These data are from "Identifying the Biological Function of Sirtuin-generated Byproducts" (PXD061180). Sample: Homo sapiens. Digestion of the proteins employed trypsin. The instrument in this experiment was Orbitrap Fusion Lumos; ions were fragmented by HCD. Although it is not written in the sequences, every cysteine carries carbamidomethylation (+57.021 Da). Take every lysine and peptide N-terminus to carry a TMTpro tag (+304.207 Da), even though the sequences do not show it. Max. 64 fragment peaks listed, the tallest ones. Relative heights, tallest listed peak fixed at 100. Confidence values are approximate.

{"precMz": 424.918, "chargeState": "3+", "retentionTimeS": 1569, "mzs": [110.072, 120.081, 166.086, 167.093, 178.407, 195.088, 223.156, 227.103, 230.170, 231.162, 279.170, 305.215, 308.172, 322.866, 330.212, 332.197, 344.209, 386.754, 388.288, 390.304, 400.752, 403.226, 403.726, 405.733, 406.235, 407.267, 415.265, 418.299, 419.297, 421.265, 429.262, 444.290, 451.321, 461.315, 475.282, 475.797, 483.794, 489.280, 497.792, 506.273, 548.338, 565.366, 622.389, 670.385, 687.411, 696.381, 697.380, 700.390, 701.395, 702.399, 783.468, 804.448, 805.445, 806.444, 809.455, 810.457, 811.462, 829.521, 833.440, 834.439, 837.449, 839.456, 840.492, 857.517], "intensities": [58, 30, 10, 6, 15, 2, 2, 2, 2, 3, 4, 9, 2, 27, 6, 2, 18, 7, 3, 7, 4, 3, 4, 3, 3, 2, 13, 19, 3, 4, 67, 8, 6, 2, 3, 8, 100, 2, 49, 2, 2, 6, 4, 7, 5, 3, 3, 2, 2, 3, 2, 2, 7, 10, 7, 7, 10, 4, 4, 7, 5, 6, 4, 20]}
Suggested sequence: RPEIGHIF 0.98
Formula: C53[13C]7H94N14[15N]2O14; Intensity explained: 48%; Backbone bonds with an ion: 6 of 7; Species: Homo sapiens; Observed mass: 1271.732 Da; Termini: one end was not made by the enzyme; Residues whose order the peaks leave open: P2-E3
Peak annotations: immonium H = 110.072, immonium F = 120.081, y1 = 166.086, int GH-CO = 167.093, int GH = 195.088, int PE = 227.103, b1²⁺ = 231.162, y2 = 279.170, cleaved tag = 305.215, int IGH = 308.172, b3²⁺ = 344.209, b4²⁺ = 400.752, b5²⁺ = 429.262, b1 = 461.315, b6-NH3²⁺ = 489.280, b6²⁺ = 497.792, b3-NH3 = 670.385, b3 = 687.411, b4-NH3 = 783.468, a5 = 829.521, b5-NH3 = 840.492, b5 = 857.517